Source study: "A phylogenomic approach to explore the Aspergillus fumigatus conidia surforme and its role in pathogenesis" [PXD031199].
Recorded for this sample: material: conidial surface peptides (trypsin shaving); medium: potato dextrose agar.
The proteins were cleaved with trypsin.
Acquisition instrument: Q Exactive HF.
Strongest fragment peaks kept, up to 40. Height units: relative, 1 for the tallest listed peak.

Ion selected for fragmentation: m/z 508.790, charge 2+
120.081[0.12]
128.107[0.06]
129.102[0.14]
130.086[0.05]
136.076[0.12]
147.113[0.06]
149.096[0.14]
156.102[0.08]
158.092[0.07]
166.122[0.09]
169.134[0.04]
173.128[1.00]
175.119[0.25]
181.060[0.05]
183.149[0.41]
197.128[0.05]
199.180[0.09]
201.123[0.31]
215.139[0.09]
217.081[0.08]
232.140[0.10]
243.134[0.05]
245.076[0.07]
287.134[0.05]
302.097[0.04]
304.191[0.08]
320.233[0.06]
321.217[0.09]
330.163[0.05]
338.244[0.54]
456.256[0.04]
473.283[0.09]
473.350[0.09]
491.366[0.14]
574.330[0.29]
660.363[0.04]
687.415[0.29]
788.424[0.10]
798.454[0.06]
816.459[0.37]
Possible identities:
1. SLELTNALR	99%
Elemental formula: C43H77N13O15 | Calculated monoisotopic mass: 1015.5662 Da | Cleavages seen: 5 of 8 | Source protein: Uncharacterized protein (AFUB_080030, B0YB04) | Residues: 59-67 | Specificity: one end was not made by the enzyme
Marked peaks: 175.119: y1, 473.283: y4, 574.330: y5, 687.415: y6, 816.459: y7, 201.123: b2, 330.163: b3, 158.092: y1-NH3, 456.256: y4-NH3, 798.454: y7-H2O, 173.128: a2, 197.128: LT-H2O internal, 215.139: LT internal, 243.134: LE internal, 287.134: TNA internal